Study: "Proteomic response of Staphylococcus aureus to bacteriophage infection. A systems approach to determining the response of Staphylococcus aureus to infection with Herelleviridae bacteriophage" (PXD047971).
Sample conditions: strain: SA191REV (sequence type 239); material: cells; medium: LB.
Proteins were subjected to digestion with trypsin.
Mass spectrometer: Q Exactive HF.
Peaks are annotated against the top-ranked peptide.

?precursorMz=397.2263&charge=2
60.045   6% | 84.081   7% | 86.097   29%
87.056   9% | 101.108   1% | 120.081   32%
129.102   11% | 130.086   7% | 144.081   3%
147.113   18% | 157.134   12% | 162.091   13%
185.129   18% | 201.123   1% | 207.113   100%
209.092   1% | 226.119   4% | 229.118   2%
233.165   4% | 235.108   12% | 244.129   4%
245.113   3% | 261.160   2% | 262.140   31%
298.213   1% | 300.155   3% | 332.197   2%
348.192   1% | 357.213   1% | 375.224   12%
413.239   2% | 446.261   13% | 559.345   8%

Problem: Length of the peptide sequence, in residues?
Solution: The peptide is 7 residues long.

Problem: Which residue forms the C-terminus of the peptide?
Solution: K, that is, lysine.

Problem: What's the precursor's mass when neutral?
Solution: By the relation M = (m/z − 1.00728) × 2, M is 792.438 Da.

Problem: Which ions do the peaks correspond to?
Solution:
y(1)+ +K: 147.11
y(2)+ +D: 262.14
y(3)+ +L: 375.22
y(4)+ +A: 446.26
y(5)+ +L: 559.35
b(2)+ +SF: 235.11
b(3)+ +L: 348.19
y(1)-H2O+: 129.10
y(1)-NH3+: 130.09
y(2)-H2O+: 244.13
y(2)-NH3+: 245.11
y(3)-H2O+: 357.21
a(1)+: 60.05
a(2)+: 207.11
int LA-CO: 157.13
int LA: 185.13
int LD-CO: 201.12
int LD: 229.12
int FL-CO: 233.17
int FL: 261.16
int LAL: 298.21
int ALD: 300.16
int FLA: 332.20
int LALD: 413.24
Imm-K-NH3: 84.08
Imm-L/I: 86.10
Imm-K: 101.11
Imm-F: 120.08

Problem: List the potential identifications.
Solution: SFLALDK (prob. 0.99)